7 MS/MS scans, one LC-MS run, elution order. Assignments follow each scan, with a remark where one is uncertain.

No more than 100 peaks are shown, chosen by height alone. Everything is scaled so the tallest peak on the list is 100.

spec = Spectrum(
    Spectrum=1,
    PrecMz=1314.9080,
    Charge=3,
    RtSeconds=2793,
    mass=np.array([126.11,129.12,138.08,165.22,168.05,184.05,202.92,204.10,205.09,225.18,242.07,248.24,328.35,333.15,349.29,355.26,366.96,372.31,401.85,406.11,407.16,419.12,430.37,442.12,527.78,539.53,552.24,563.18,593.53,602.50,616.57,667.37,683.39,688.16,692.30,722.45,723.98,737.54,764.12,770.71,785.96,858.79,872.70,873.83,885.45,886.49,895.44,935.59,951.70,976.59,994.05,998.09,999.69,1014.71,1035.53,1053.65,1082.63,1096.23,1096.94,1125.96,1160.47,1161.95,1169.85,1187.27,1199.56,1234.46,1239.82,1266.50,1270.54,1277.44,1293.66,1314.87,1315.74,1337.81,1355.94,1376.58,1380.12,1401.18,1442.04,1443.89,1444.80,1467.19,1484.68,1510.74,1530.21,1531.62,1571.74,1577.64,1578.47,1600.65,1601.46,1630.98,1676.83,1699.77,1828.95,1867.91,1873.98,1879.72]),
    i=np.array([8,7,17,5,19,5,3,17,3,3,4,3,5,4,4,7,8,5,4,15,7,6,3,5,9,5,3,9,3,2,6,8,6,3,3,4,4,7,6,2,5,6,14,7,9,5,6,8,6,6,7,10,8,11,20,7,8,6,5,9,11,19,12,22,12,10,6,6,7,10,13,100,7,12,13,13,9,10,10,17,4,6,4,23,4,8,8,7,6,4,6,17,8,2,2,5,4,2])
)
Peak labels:
1187.27 b(20)++
1035.53 y(19)++
406.11 y(4)
872.70 b(15)++
1234.46 y(33)+++
1401.18 y(25)++
667.37 y(7)
994.05 b(17)++
129.12 y(1)-H2O
683.39 b(6)
165.22 b(3)++
349.29 y(3)
242.07 b(2)
225.18 b(2)-NH3
552.24 b(5)-H2O
Best match: LQSLQISNEKEDDENENKEEQGADWEESGGFGSDK picked at isotope +1 (favoured) or LQSLQISN[Deamidated]EKEDDENENKEEQGADWEESGGFGSDK (outside chance)
Neutral mass: 3941.702 Da (M+1 peak)

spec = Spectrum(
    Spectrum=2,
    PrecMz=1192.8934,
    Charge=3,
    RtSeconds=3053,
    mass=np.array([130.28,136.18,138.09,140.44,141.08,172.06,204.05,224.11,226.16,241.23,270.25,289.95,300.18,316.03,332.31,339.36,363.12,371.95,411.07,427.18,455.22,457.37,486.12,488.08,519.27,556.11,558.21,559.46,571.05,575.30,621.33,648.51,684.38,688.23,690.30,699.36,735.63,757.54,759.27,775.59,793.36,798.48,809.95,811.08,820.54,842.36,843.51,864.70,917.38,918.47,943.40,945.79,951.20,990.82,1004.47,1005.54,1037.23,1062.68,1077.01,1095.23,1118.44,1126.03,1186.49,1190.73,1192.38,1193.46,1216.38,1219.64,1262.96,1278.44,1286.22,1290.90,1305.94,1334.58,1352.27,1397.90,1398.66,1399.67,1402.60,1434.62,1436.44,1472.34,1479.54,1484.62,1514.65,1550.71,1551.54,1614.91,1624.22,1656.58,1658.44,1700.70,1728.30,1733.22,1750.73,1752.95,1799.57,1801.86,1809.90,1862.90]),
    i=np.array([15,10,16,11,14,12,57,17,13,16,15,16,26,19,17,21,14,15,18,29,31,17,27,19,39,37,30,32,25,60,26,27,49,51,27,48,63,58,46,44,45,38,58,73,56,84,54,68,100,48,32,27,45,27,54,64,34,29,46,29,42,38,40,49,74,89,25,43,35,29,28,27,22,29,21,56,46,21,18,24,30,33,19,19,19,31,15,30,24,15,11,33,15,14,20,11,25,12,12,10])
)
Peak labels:
917.38 y(9)
842.36 b(9)
864.70 b(18)++
575.30 y(5)
204.05 y(2)
1004.47 y(10)
843.51 b(9) iso1
688.23 y(6)
684.38 b(7)
918.47 y(9) iso1
699.36 b(14)++
759.27 y(7)
793.36 b(16)++
775.59 y(16)++
1186.49 precursor-H2O+++
558.21 y(5)-NH3
1062.68 b(22)-H2O++
571.05 b(6)
1434.62 y(15)
1484.62 b(15)
224.11 y(4)++
332.31 y(3)
1656.58 b(17)
226.16 b(3)-H2O
Best match: EGGGRNLGTPSELESTAAVAEDGSTNASGTAIQDQGK picked at isotope +1 (uncertain) or EGGGRNLGTPSELESTAAVAEDGSTN[Deamidated]ASGTAIQDQGK (outside chance)
Neutral mass: 3575.658 Da (M+1 peak)

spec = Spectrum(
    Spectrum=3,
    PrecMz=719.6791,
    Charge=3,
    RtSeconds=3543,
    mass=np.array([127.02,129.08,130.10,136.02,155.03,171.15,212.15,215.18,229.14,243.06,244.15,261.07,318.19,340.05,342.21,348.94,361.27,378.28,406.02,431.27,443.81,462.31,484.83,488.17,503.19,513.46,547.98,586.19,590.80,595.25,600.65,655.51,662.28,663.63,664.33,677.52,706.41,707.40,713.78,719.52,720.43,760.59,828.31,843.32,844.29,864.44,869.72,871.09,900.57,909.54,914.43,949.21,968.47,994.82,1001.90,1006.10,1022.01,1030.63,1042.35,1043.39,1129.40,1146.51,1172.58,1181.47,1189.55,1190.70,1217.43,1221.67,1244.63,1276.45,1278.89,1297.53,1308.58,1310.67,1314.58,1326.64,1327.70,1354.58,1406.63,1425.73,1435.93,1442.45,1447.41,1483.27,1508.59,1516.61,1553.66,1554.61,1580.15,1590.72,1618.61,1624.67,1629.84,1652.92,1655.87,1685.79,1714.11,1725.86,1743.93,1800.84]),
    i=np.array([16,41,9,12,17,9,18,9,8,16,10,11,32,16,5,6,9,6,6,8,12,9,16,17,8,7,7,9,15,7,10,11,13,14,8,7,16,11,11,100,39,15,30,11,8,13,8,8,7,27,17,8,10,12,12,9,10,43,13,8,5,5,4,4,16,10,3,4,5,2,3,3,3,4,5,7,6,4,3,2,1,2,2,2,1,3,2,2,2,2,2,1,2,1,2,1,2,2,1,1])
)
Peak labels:
1030.63 y(19)++
129.08 y(1)-H2O
318.19 y(3)
828.31 y(15)++
909.54 y(16)++
212.15 b(3)
914.43 y(9)
488.17 y(5)
155.03 b(2)
340.05 b(4)
127.02 a(2)
484.83 b(9)++ or b(13)+++
243.06 y(2)-H2O
706.41 y(7)
1189.55 y(11)
663.63 y(12)++
1042.35 y(10)
1001.90 y(18)++
136.02 Y immonium
843.32 y(8)
261.07 y(2)
713.78 precursor-H2O+++
1190.70 y(11) iso1
968.47 b(9)
586.19 b(6)-H2O or y(11)-H2O++
1006.10 b(19)++
1043.39 y(10) iso1
431.27 y(4)
503.19 b(5)
844.29 y(8) iso1
949.21 b(18)++
900.57 y(16)-H2O++
595.25 y(11)++
1326.64 y(12)
1327.70 y(12) iso1
1314.58 b(12)
1172.58 y(11)-NH3
1297.53 b(12)-NH3
1308.58 y(12)-H2O
1554.61 y(14) iso1
1553.66 y(14)
1800.84 y(16)-NH3
Best match: PGGQYTNLHFQAHSMGLGNK (secure)
Neutral mass: 2156.015 Da; Peptide ends: one end was not made by the enzyme

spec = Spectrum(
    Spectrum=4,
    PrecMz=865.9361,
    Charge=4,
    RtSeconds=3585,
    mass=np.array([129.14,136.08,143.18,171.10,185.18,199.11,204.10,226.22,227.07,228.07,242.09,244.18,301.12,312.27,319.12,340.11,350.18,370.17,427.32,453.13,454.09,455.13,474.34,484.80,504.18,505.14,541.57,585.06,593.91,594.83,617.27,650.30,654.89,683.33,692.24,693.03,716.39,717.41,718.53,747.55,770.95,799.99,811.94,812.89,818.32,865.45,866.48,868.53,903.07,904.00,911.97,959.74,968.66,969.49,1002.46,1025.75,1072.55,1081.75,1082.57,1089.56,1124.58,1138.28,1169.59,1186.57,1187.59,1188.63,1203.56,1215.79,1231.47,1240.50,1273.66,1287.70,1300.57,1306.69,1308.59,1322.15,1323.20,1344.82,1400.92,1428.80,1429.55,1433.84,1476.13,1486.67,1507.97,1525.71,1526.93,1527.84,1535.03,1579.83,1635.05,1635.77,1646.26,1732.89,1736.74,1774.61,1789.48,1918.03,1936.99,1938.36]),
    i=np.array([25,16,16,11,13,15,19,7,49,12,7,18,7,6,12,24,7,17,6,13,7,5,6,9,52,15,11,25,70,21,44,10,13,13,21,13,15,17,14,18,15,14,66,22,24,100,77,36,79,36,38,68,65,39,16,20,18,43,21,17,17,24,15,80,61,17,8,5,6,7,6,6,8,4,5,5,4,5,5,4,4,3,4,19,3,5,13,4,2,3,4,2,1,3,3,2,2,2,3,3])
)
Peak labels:
1186.57 y(12)
903.07 b(17)-H2O++
593.91 y(12)++
811.94 b(15)++
968.66 b(18)++
1187.59 y(12) iso1
504.18 y(5)
617.27 y(6)
1081.75 b(20)++
911.97 b(17)++
868.53 b(16)++
129.14 y(1)-H2O
1138.28 b(21)++
204.10 y(2)
747.55 b(14)++
1072.55 b(20)-H2O++ or y(11)-NH3
1089.56 y(11)
1002.46 y(10)
716.39 y(7)
1169.59 y(12)-NH3
505.14 y(5) iso1
683.33 b(13)++
654.89 b(12)++
319.12 y(3)
171.10 b(2)
650.30 y(13)++
301.12 y(3)-H2O
427.32 a(5)
1308.59 b(12)
1525.71 y(15)
1428.80 y(14)
1306.69 y(25)++
1507.97 b(29)++
1918.03 b(18)-H2O
Best match: AVLGNKEHQSEN[Deamidated]GQEISLPELPSGQTVIGQDGK (probable) or AVLGNKEHQ[Deamidated]SENGQEISLPELPSGQTVIGQDGK (outside chance)
Neutral mass: 3459.715 Da

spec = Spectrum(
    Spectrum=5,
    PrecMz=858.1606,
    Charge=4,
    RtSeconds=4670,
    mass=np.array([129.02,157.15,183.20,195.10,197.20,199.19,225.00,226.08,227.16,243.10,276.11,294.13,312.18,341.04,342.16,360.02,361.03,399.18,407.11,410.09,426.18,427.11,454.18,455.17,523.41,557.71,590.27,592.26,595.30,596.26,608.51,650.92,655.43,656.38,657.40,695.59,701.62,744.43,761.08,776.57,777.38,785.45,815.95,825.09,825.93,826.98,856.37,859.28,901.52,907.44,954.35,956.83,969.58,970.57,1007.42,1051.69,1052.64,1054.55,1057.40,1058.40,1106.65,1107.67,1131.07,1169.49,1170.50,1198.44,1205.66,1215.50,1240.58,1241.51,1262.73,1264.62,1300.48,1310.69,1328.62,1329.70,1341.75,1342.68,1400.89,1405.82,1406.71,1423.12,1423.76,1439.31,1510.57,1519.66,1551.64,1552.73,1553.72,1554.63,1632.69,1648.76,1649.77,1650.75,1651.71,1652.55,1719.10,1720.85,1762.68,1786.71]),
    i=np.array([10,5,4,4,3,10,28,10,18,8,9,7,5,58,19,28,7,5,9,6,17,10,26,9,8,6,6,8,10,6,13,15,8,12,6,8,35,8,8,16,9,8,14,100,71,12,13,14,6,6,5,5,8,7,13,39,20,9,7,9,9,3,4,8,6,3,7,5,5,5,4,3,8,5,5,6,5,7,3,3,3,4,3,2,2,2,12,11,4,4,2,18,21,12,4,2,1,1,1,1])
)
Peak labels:
825.09 y(15)++
1051.69 y(19)++
701.62 y(19)+++
225.00 b(2)
360.02 b(3)
454.18 y(8)++
1649.77 y(15) iso1
1648.76 y(15)
776.57 y(14)++
815.95 y(15)-H2O++
608.51 b(11)++
1551.64 y(14)
1552.73 y(14) iso1
129.02 y(1)-H2O
1054.55 y(9)
1169.49 y(10)
592.26 y(5)
361.03 b(3) iso1
907.44 y(8)
1329.70 y(24)++
1170.50 y(10) iso1
1215.50 b(11)
1240.58 y(11)
1328.62 b(12)
1554.63 b(14)
1131.07 b(21)++
1198.44 b(11)-NH3
Best match: SHC[Dioxidation]IAEVEKDAIPENLPPLTADFAEDKDVCK (probable)
Protein match: Albumin (ALB, P02769); Neutral mass: 3428.613 Da

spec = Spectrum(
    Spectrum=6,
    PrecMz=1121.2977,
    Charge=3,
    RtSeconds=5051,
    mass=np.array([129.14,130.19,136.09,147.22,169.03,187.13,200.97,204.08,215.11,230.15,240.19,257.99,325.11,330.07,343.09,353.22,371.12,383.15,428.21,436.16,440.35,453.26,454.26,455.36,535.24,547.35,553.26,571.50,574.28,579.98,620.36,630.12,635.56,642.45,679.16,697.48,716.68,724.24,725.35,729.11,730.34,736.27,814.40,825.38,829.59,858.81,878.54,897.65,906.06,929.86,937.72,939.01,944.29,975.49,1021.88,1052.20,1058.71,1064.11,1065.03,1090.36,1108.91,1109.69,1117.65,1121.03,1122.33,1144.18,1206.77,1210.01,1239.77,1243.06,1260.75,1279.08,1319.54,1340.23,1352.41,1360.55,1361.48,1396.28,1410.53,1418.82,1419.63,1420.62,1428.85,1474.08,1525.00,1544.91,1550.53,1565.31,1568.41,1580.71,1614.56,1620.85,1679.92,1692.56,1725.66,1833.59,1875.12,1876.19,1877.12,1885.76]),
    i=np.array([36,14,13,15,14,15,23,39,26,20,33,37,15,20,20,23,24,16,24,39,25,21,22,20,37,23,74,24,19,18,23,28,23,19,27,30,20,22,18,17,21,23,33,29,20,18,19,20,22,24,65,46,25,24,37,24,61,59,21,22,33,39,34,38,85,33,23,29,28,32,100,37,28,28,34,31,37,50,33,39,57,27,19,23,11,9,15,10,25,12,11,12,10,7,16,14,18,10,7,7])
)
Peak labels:
553.26 b(5)-H2O
937.72 y(19)++
1396.28 y(28)++
1418.82 y(14)
257.99 b(2)
129.14 y(1)-H2O
1108.91 y(22)++
1360.55 y(27)++
1210.01 y(24)++ or b(24)-H2O++
825.38 y(8)
371.12 b(3)
353.22 b(3)-H2O
454.26 b(4)-H2O
343.09 a(3)
230.15 a(2)
642.45 b(6)
147.22 y(1)
Best match: EQLTVASLTTTTQLPASSLPAKTPVPVANLPSK picked at isotope +1 (uncertain) or EQLTVASLTTTTQ[Deamidated]LPASSLPAKTPVPVANLPSK (uncertain)
Neutral mass: 3360.871 Da (M+1 peak)

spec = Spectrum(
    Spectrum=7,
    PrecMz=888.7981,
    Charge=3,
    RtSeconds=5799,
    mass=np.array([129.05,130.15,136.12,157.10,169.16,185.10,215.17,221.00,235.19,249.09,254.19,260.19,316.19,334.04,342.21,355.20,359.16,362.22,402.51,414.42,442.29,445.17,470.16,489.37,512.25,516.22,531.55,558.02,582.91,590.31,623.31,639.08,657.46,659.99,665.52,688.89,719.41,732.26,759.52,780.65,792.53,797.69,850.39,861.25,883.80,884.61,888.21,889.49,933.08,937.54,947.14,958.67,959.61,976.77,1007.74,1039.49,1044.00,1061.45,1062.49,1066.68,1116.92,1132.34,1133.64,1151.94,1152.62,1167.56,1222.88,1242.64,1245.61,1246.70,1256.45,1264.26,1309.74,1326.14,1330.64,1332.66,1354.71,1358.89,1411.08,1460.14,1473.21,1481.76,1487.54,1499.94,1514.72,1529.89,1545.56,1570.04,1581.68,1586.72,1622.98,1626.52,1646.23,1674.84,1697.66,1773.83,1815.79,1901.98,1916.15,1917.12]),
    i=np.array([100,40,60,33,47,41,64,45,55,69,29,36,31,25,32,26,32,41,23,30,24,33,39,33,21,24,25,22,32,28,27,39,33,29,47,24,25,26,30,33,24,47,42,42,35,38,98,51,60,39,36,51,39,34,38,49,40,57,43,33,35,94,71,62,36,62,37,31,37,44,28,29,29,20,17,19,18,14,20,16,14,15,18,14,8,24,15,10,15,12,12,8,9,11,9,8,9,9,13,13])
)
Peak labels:
129.05 y(1)-H2O
1132.34 y(11)
249.09 b(2)
1151.94 y(22)++
1061.45 y(10)
958.67 y(18)++
221.00 a(2)
1062.49 y(10) iso1
362.22 b(3)
1007.74 y(19)++
1245.61 y(12)
260.19 y(2)
590.31 y(6)
623.31 y(12)++
531.55 y(10)++
334.04 a(3)
516.22 b(5)-H2O
1358.89 y(13)
1917.12 y(18) iso1
1916.15 y(18)
1586.72 y(15)
Best match: M[Oxidation]TLATDVTLDDLILAKDDLSGADIK picked at isotope +1 (secure)
Neutral mass: 2663.372 Da (M+1 peak)

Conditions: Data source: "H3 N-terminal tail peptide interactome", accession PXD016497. Taxon: Xenopus laevis. Experimental condition: material: egg extract; extract: biotinylated H3.3 N-terminal tail peptide pull-down, streptavidin beads. enzyme=trypsin. Which instrument and fragmentation? Orbitrap Fusion and HCD. MS2 resolution: low (0.5 m/z tolerance).